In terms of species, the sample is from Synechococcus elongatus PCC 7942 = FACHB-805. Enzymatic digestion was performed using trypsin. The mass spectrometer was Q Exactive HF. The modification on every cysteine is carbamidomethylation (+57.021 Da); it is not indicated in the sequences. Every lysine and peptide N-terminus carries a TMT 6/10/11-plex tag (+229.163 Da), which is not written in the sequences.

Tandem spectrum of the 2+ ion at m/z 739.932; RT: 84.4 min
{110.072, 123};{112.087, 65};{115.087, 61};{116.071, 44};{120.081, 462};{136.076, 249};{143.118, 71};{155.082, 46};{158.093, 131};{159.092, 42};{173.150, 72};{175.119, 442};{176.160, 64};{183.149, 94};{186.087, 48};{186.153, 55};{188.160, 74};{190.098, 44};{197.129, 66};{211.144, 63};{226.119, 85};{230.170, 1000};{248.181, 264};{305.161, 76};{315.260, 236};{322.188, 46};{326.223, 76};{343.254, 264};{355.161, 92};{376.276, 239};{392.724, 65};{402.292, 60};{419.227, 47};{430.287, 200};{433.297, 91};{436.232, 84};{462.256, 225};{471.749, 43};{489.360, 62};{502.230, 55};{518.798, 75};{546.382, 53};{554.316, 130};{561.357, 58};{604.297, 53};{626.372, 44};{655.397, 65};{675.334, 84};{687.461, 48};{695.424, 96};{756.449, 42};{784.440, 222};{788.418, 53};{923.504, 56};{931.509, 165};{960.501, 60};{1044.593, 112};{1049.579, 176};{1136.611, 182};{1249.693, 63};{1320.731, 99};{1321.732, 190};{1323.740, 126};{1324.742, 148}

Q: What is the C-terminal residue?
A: R, arginine.

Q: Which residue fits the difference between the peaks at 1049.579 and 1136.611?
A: Gap 87.032: serine (S), residue mass 87.032.

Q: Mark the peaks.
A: 175.12 is y1 +R; 322.19 is y2 +F; 695.42 is y5 +FLI; 1049.58 is y8 +PQE; 1136.61 is y9 +S; 343.25 is b1 +L; 430.29 is b2 +S; 655.40 is b4 +PQ; 784.44 is b5 +E; 931.51 is b6 +F; 1044.59 is b7 +L; 158.09 is y1-17; 305.16 is y2-17; 315.26 is a1; 402.29 is a2; 756.45 is a5; 355.16 is PQE internal; 502.23 is PQEF internal; 112.09 is imm R-17; 120.08 is imm F; 230.17 is tag ion

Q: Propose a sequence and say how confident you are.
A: LSPQEFLIFR
Confidence: confident
Could also be: -

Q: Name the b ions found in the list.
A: b1, b2, b4, b5, b6 and b7.

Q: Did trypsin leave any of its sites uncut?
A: No missed cleavages.

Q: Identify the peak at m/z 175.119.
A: The ion y1 gives the peak at m/z 175.119; it corresponds to the last residue (R), charge 1+.

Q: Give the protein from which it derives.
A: Deoxycytidine triphosphate deaminase (Synpcc7942_1900, Q31LY9), residues 47 to 56.